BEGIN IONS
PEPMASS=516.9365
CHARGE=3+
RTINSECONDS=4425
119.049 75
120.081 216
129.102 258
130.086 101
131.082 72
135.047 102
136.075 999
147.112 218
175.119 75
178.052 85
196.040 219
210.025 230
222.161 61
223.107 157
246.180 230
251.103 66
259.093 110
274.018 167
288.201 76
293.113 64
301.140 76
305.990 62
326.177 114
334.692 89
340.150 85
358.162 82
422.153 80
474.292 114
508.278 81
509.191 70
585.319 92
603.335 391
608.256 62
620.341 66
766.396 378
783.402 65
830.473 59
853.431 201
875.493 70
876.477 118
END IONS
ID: KKFEYSYEEVVK, probability 99%
Modified residues: none
Molecular formula: C73H109N15O22
Calculated mass: 1547.7872 Da
Error: +0.3 ppm
Observed mass: 1547.788 Da
Annotation: {"120.08": "F immonium", "129.10": "b(2)(2+)", "130.09": "y(1)-NH3", "136.08": "Y immonium", "147.11": "y(1)", "223.11": "int(YS-CO)", "246.18": "y(2)", "251.10": "int(YS)", "259.09": "int(EE)", "293.11": "int(EY)", "340.15": "int(EEV-H2O)", "358.16": "int(EEV)", "422.15": "int(YEE)", "474.29": "y(4)", "585.32": "y(5)-H2O", "603.34": "y(5)", "766.40": "y(6)", "783.40": "b(6)", "853.43": "y(7)"}

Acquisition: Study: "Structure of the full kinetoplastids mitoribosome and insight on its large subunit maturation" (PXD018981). Species listed for the study: Leishmania tarentolae and Trypanosoma cruzi cruzi. Enzyme: trypsin. For these measurements the instrument was Q Exactive.